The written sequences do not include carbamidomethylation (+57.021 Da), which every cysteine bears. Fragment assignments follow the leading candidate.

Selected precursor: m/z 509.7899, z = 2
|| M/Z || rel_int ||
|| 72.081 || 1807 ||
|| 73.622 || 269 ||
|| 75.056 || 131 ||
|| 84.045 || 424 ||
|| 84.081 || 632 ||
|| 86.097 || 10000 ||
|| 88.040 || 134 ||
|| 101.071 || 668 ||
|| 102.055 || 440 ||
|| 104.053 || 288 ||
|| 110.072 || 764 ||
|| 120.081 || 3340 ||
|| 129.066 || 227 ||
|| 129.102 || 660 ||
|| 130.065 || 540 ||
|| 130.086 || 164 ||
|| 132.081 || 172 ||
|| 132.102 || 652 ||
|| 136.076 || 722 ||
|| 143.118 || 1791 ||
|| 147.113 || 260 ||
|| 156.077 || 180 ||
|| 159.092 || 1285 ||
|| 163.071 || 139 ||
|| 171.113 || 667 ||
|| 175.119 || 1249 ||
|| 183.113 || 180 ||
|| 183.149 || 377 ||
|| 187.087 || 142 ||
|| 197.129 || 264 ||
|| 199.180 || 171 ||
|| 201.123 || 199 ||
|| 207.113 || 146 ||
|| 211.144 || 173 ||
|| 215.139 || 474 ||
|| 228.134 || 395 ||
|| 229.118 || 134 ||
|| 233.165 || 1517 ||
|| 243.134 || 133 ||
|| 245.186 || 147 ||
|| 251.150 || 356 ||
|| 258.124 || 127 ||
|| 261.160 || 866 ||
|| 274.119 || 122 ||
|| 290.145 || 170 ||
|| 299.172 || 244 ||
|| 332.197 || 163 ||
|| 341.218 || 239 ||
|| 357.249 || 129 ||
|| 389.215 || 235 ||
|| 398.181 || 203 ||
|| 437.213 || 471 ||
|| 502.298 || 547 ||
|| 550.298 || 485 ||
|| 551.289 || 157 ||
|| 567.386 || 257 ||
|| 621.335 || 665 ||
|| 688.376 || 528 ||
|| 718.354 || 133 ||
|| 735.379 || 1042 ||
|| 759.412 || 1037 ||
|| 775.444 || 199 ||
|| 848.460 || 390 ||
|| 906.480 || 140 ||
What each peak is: y1 (175.119) | y2 (290.145) | y3 (437.213) | y4 (550.298) | y5 (621.335) | y6 (735.379) | y7 (848.460) | b2 (171.113) | y6-NH3 (718.354) | a2 (143.118) | IN internal (228.134) | LF-CO internal (233.165) | LF internal (261.160) | INA internal (299.172) | ALF internal (332.197) | IIN internal (341.218) | immonium L/I (86.097) | immonium D (88.040) | immonium F (120.081)
Match: GIINALFDR (high, 99%)
PTMs: none; Precursor error: +4.4 ppm; Intensity explained: 58%; Bonds covered: 7 of 8; Order taken from the database: G1-I2

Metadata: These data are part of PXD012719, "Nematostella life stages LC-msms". Source organism: Nematostella vectensis. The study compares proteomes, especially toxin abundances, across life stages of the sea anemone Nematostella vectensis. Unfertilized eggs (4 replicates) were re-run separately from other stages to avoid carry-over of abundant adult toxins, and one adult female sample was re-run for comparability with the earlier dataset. The digest was prepared with trypsin. Fragmentation was carried out by HCD, with Q Exactive as the instrument.